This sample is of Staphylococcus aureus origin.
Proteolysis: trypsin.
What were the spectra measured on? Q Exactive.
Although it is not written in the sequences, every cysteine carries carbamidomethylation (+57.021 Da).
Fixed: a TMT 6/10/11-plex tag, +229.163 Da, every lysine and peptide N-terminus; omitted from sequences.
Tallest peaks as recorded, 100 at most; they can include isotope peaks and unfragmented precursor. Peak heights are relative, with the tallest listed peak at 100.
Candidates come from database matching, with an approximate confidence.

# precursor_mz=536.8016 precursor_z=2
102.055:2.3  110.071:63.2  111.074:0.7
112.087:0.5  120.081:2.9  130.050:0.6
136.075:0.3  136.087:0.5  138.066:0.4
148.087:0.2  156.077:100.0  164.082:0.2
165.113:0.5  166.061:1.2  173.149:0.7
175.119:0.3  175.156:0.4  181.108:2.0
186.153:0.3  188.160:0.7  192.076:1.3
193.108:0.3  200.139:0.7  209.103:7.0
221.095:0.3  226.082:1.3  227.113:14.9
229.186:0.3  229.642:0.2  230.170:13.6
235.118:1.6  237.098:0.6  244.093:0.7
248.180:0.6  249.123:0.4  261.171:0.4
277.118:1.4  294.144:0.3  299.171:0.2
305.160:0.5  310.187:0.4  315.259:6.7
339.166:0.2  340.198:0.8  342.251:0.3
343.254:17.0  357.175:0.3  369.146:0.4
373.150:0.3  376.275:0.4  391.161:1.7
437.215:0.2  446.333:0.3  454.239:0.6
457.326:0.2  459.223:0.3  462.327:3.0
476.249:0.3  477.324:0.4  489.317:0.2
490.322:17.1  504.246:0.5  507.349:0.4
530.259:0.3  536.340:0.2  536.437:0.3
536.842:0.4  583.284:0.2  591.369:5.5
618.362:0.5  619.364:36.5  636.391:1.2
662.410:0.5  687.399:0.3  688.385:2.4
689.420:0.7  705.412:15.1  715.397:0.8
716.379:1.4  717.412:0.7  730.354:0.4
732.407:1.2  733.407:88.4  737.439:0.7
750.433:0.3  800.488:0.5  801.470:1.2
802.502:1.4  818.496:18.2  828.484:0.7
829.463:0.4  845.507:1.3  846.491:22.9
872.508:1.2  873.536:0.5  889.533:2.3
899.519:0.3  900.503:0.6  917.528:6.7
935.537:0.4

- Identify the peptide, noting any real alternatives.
  - LFENLAH 99%

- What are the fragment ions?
  102.055 is immonium E, 110.071 is immonium H, 111.074 is immonium H 13C, 120.081 is immonium F, 138.066 is y1-H2O, 156.077 is y1, 209.103 is y2-H2O, 226.082 is internal EN-H2O, 227.113 is y2, 230.170 is whole tag, 244.093 is internal EN, 249.123 is internal FE-CO, 277.118 is internal FE, 299.171 is internal NLA, 315.259 is a1, 339.166 is internal ENL-H2O, 340.198 is y3, 343.254 is b1, 357.175 is internal ENL, 373.150 is internal FEN-H2O, 391.161 is internal FEN, 437.215 is y4-NH3, 454.239 is y4, 462.327 is a2, 490.322 is b2, 504.246 is internal FENL, 583.284 is y5, 591.369 is a3, 619.364 is b3, 705.412 is a4, 715.397 is b4-H2O, 716.379 is b4-NH3, 730.354 is y6, 733.407 is b4, 818.496 is a5, 828.484 is b5-H2O, 829.463 is b5-NH3, 846.491 is b5, 889.533 is a6, 899.519 is b6-H2O, 900.503 is b6-NH3, 917.528 is b6

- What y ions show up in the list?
  y1, y2, y3, y4, y5 and y6.